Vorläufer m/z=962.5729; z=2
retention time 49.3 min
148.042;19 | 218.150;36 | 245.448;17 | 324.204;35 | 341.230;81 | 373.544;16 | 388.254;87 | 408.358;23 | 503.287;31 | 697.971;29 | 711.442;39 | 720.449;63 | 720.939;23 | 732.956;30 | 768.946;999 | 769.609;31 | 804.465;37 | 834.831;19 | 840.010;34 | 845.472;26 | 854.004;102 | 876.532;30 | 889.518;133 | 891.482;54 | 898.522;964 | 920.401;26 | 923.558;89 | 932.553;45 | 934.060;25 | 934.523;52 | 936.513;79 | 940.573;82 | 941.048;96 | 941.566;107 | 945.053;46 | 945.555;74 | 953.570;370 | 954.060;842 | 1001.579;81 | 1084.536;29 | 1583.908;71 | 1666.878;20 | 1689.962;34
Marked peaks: 218.150 = y2; 388.254 = y4; 503.287 = y5; 845.472 = y8; 1001.579 = y9; 1583.908 = y14; 341.230 = b3; 923.558 = b8; 711.442 = b12 2+; 768.946 = b13 2+; 804.465 = b14 2+; 854.004 = b15 2+; 889.518 = b16 2+; 324.204 = b3-NH3; 1689.962 = b15-NH3; 953.570 = parent-H2O 2+; 954.060 = parent-NH3 2+
Sequence: AIRILVQERLTQDAVAK
Confidence in the match: 99%
Other candidates: n/a
PTMs: none | Elemental formula: C84H150N26O25 | Precursor error: +2.4 ppm | Intensity explained: 60% | Protein: RNA transcription, translation and transport factor protein (RTRAF, Q9CQE8) | Position in protein: 155-171 | Protein's organism: Mus musculus | Order not shown by the fragments: A1-R3, I4-E8, L10-Q12

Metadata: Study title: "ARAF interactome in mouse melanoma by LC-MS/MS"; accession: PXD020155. Species of origin: Mus musculus. Conditions of this sample: strain: NRAS-mutated mouse melanoma cells; material: cultured melanoma cells; medium: HAM F-12 with 10% fetal bovine serum; extract: anti-ARAF immunoprecipitation, on-bead tryptic digest. The digestion used trypsin. The fragmentation method was HCD, and the measurements were made on Q Exactive HF-X.